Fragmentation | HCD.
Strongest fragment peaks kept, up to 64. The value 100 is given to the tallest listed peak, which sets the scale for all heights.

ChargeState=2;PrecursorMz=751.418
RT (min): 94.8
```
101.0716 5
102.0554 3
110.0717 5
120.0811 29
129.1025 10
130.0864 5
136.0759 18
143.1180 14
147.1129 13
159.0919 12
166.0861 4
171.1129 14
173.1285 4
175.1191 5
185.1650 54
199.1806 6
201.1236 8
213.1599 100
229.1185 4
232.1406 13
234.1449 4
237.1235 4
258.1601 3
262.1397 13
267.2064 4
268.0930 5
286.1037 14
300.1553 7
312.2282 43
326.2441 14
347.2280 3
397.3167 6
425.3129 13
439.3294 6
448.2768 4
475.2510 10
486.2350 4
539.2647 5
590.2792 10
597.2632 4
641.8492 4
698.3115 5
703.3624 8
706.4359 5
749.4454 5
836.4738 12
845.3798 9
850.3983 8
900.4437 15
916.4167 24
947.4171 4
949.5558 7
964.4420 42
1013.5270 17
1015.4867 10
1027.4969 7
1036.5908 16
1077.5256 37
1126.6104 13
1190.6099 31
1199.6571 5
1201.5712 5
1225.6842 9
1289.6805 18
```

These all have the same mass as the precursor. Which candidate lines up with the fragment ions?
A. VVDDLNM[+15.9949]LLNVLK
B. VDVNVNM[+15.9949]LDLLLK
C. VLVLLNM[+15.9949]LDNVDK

Choose C, VLVLLNM[+15.9949]LDNVDK. Matched b and y ions by option: 1 for A, 1 for B and 14 for C.

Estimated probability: 99%
Interpreted peaks: 129.1025 = y1-H2O, 130.0864 = y1-NH3, 147.1129 = y1, 185.1650 = a2, 201.1236 = internal LD-CO, 213.1599 = b2, 229.1185 = internal LD, 262.1397 = y2, 312.2282 = b3, 326.2441 = internal LVL, 397.3167 = a4, 425.3129 = b4, 439.3294 = internal LVLL, 475.2510 = y4, 539.2647 = y9(2+), 590.2792 = y5, 703.3624 = y6, 850.3983 = y7, 900.4437 = y8-CH4SO, 947.4171 = y8-NH3, 964.4420 = y8, 1013.5270 = y9-CH4SO, 1077.5256 = y9, 1126.6104 = y10-CH4SO, 1190.6099 = y10, 1225.6842 = y11-CH4SO, 1289.6805 = y11